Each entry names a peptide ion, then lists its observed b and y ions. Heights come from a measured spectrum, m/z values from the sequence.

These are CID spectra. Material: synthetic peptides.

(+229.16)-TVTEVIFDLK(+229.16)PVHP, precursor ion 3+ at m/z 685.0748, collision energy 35
253.130 <20> y2
352.198 <10> y3
449.251 <90> y4
460.300 <40> y6 2+
517.813 <10> y7 2+
591.348 <30> y8 2+
647.890 <80> y9 2+
660.377 <80> b4
759.445 <110> b5
802.987 <1000> b10 2+
806.509 <20> y5
851.513 <20> b11 2+
872.529 <70> b6
901.047 <450> b12 2+
919.593 <20> y6
969.577 <90> b13 2+
1019.597 <10> b7
1034.620 <10> y7
1134.624 <70> b8

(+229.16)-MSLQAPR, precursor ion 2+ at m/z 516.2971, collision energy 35
175.119 <70> y1
272.172 <120> y2
336.195 <20> y6 2+
343.209 <80> y3
361.211 <190> b1
448.243 <150> b2
471.267 <60> y4
561.327 <200> b3
584.352 <100> y5
671.383 <510> y6
689.385 <730> b4
760.422 <1000> b5
857.475 <70> b6

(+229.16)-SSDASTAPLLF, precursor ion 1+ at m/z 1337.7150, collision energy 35
404.234 <10> b2
489.307 <20> y4
519.261 <320> b3
590.298 <110> b4
677.330 <160> b5
748.424 <10> y7
778.378 <340> b6
819.461 <10> y8
849.415 <1000> b7
946.468 <60> b8
1059.552 <450> b9
1172.636 <790> b10

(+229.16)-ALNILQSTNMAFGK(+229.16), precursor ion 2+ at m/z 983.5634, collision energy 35
301.207 <120> b1
376.276 <370> y1
414.291 <210> b2
433.297 <360> y2
499.271 <10> y7 2+
528.334 <800> b3
542.787 <10> y8 2+
580.366 <460> y3
641.418 <810> b4
651.403 <370> y4
663.358 <10> y10 2+
754.502 <780> b5
776.921 <20> y12 2+
782.443 <260> y5
833.463 <30> y13 2+
882.561 <800> b6
896.486 <340> y6
997.534 <330> y7
1070.641 <120> b8
1084.566 <950> y8
1184.684 <200> b9
1212.624 <690> y9
1315.724 <250> b10
1325.708 <1000> y10
1386.761 <390> b11
1438.793 <240> y11
1533.830 <290> b12
1552.835 <370> y12
1590.851 <150> b13
1665.920 <210> y13

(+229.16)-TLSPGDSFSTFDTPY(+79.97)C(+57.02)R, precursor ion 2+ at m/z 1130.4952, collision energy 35
331.218 <30> b1
335.150 <10> y2
444.302 <110> b2
531.334 <230> b3
578.179 <30> y3
628.387 <70> b4
675.232 <280> y4
685.408 <30> b5
730.781 <20> y11 2+
776.280 <1000> y5
800.435 <900> b6
865.332 <30> y14 2+
887.467 <50> b7
891.307 <90> y6
908.848 <20> y15 2+
965.390 <20> y16 2+
1034.536 <110> b8
1038.375 <70> y7
1121.568 <260> b9
1139.423 <30> y8
1222.615 <60> b10
1226.455 <100> y9
1369.684 <70> b11
1373.523 <40> y10
1460.555 <480> y11
1484.711 <840> b12
1575.582 <10> y12
1585.758 <180> b13
1632.604 <100> y13
1729.656 <170> y14
1816.688 <50> y15
1929.772 <40> y16

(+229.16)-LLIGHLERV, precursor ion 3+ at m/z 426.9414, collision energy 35
274.187 <70> y2
327.190 <530> y5 2+
343.254 <50> b1
355.701 <260> y6 2+
382.255 <860> b5 2+
403.230 <400> y3
412.243 <50> y7 2+
438.797 <70> b6 2+
456.338 <360> b2
468.785 <20> y8 2+
503.318 <60> b7 2+
516.314 <1000> y4
569.422 <260> b3
626.444 <750> b4
653.373 <80> y5
710.394 <150> y6
763.503 <50> b5
823.478 <10> y7

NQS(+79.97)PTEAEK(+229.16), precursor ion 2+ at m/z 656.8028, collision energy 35
243.109 <10> b2
376.276 <90> y1
410.107 <60> b3
452.253 <30> y6 2+
505.318 <80> y2
507.160 <20> b4
535.752 <30> y7 2+
576.355 <220> y3
599.781 <40> y8 2+
608.208 <1000> b5
705.398 <30> y4
737.250 <50> b6
806.446 <10> y5
903.498 <170> y6
937.330 <10> b8
1070.497 <30> y7

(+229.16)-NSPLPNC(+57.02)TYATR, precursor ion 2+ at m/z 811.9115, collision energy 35
344.213 <165> b1
347.204 <25> y3
386.176 <13> y6 2+
431.245 <253> b2
491.724 <25> y8 2+
510.267 <63> y4
528.298 <51> b3
596.793 <38> y10 2+
611.315 <76> y5
640.309 <1000> y11 2+
641.382 <671> b4
738.435 <76> b5
771.345 <127> y6
852.478 <51> b6
885.388 <38> y7
982.441 <481> y8
1012.508 <38> b7
1095.525 <63> y9
1113.556 <51> b8
1192.578 <583> y10
1276.619 <38> b9
1279.610 <240> y11
1347.656 <51> b10
1448.704 <127> b11

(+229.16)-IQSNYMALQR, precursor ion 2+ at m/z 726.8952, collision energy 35
303.178 <40> y2
343.254 <390> b1
416.262 <60> y3
471.313 <350> b2
487.299 <110> y4
491.742 <20> y8 2+
555.772 <20> y9 2+
558.345 <90> b3
618.339 <170> y5
672.388 <350> b4
781.403 <140> y6
835.451 <520> b5
895.445 <210> y7
966.492 <430> b6
982.477 <520> y8
1037.529 <740> b7
1110.536 <1000> y9
1150.613 <450> b8
1278.671 <340> b9

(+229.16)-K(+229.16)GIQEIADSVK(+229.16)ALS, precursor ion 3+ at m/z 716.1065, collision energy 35
322.728 <39> b2 2+
379.270 <78> b3 2+
443.300 <177> b4 2+
507.821 <608> b5 2+
564.363 <314> b6 2+
587.428 <39> b1
599.882 <294> b7 2+
647.429 <216> y4
657.395 <1000> b8 2+
700.911 <137> b9 2+
746.497 <78> y5
750.445 <118> b10 2+
757.534 <39> b3
833.529 <314> y6
885.592 <59> b4
929.074 <20> b11 2+
948.556 <177> y7
964.593 <39> b12 2+
1014.635 <39> b5
1019.593 <216> y8
1127.719 <20> b6
1132.677 <59> y9
1261.720 <20> y10

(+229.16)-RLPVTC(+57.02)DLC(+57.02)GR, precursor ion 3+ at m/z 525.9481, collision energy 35
175.119 <50> y1
193.639 <60> b1 2+
232.140 <40> y2
250.181 <20> b2 2+
298.708 <30> b3 2+
348.242 <60> b4 2+
386.271 <50> b1
390.660 <40> y6 2+
392.171 <120> y3
398.766 <70> b5 2+
441.184 <30> y7 2+
478.781 <70> b6 2+
490.718 <50> y8 2+
499.355 <40> b2
505.255 <910> y4
536.295 <1000> b7 2+
539.244 <10> y9 2+
592.837 <230> b8 2+
595.786 <20> y10 2+
596.408 <20> b3
620.282 <250> y5
672.852 <240> b9 2+
695.477 <40> b4
701.363 <230> b10 2+
780.313 <240> y6
881.360 <240> y7
980.429 <20> y8
1071.582 <10> b7
1077.482 <50> y9
1190.566 <10> y10

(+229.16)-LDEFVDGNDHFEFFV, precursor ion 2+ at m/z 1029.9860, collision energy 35
343.254 <48> b1
412.223 <12> y3
458.281 <36> b2
470.714 <48> y7 2+
556.246 <36> y9 2+
587.324 <36> b3
686.323 <286> b10 2+
688.334 <36> y5
734.392 <71> b4
736.828 <36> y12 2+
759.857 <214> b11 2+
801.349 <48> y13 2+
824.378 <1000> b12 2+
825.393 <83> y6
833.461 <83> b5
858.862 <12> y14 2+
897.912 <583> b13 2+
940.420 <95> y7
948.488 <440> b6
971.446 <833> b14 2+
1005.509 <36> b7
1111.484 <107> y9
1119.552 <24> b8
1226.511 <12> y10
1234.579 <167> b9
1371.638 <71> b10
1601.691 <12> y13